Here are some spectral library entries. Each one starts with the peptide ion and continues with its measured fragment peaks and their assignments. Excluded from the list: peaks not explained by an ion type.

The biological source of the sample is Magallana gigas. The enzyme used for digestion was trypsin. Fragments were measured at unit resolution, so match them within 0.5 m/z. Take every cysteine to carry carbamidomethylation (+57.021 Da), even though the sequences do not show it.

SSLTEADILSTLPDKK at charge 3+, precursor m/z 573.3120
270.22/10.2[b3-H2O] 275.35/4.7[y2]
389.33/4.0[b4] 487.40/3.6[y4]
515.52/29.7[y14^3] 561.44/27.0[a6]
600.99/13.6[y11^2] 665.65/26.2[y12^2]
716.11/98.4[y13^2] 763.84/9.2[y14-H2O^2 or y14-NH3^2]
772.70/100.0[y14^2] 816.15/6.3[y15^2]
Certainty: firm, 99%